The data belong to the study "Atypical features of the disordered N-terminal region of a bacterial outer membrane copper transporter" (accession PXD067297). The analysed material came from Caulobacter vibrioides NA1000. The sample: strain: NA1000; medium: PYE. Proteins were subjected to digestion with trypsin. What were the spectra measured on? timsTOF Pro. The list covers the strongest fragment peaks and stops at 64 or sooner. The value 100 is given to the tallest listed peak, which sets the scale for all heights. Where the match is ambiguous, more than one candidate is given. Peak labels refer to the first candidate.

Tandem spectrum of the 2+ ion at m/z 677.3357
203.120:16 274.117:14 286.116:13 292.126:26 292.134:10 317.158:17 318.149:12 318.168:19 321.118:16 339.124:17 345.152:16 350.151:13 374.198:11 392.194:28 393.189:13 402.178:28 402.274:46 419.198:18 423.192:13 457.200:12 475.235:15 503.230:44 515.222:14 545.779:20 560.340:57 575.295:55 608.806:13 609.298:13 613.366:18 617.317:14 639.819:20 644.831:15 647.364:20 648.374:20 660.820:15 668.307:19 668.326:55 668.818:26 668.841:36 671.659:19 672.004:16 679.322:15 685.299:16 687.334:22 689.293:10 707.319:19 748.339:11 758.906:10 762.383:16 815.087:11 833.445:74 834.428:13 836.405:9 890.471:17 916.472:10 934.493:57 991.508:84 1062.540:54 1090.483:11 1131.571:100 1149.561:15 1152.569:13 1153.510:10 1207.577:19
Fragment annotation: 402.274 (y4) | 560.340 (y6 +GT) | 647.364 (y7 +S) | 833.445 (y9 +GE) | 934.493 (y10 +T) | 991.508 (y11 +G) | 1062.540 (y12 +A) | 1149.561 (y13 +S) | 575.295 (y13 2+) | 292.126 (b3 +GFS) | 1207.577 (b14) | 916.472 (y10-H2O) | 1131.571 (y13-H2O) | 639.819 (y14-H2O 2+) | 274.117 (b3-H2O) | 345.152 (b4-H2O) | 402.178 (b5-H2O) | 503.230 (b6-H2O) | 689.293 (b8-H2O) | 1090.483 (b13-H2O) | 668.326 (precursor-H2O 2+) | 668.818 (precursor-NH3 2+)
Putative peptide: GFSAGTGESGTGVVK (99%)
PTMs: none
Elemental formula: C57H92N16O22
Monoisotopic mass: 1352.6572 Da
Error: -0.3 ppm
Organism: Caulobacter vibrioides
Observed mass: 1352.657 Da
Peptide ends: one end was not made by the enzyme
Order taken from the database: G1-F2, G7-E8, G10-T11, G12-V14